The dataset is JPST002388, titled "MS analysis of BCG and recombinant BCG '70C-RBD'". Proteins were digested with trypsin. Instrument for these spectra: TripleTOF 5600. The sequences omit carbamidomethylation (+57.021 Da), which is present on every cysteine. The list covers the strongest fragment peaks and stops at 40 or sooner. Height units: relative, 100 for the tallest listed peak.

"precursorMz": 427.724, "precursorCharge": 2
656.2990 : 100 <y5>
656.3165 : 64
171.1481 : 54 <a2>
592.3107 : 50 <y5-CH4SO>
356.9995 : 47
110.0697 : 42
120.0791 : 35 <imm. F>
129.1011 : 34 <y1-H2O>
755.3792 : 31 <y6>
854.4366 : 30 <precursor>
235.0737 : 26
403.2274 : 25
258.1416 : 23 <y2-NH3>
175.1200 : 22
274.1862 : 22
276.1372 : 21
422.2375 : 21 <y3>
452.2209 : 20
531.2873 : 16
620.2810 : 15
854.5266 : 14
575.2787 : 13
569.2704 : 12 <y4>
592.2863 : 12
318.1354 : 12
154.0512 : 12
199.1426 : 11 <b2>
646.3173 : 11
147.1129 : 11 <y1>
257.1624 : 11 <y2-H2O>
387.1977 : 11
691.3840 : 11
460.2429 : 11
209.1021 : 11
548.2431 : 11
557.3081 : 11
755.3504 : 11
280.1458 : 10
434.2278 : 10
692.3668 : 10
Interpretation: VVSM(ox)FQK
Posterior probability: 0.99
Mods: oxidation on M4
Calculated mass: 853.4368 Da
Intensity explained: 46%
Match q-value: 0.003
Precursor neutral mass: 853.433 Da
Order not fixed by the main ion series: F5-Q6